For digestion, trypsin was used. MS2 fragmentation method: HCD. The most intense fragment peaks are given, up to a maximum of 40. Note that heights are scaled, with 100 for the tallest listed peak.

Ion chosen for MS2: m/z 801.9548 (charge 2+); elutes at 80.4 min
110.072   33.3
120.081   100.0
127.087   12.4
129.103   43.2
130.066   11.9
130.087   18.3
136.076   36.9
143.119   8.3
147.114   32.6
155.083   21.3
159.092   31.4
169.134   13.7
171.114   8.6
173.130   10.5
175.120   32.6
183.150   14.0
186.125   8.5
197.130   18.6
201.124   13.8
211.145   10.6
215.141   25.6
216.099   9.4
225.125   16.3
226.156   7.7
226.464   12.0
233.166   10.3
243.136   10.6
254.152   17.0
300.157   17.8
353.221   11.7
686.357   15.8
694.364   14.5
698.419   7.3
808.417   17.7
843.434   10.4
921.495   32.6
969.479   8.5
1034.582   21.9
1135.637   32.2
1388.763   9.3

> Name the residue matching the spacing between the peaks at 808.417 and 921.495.
That is a gap of 113.078, so it matches leucine or isoleucine (L/I) (residue mass 113.084).

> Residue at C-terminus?
Arginine, R.

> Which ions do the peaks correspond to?
175.12 → y1 +R
694.36 → y5
808.42 → y6 +N
921.50 → y7 +L
1034.58 → y8 +I
1135.64 → y9 +T
1388.76 → y12 +GPV
215.14 → b2 +LT
197.13 → b2-H2O
254.15 → b3-H2O
127.09 → GP-CO internal
155.08 → GP internal
173.13 → VT-CO internal
201.12 → VT internal
120.08 → immonium F
159.09 → immonium W

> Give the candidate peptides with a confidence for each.
LTGPVTILNWSFVR
Reliability: almost certain, 99%

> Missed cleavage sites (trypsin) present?
Missed cleavages: none.

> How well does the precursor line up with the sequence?
We calculate m/z 801.9538, so the error is +1.3 ppm.

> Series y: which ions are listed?
y1, y5, y6, y7, y8, y9 and y12.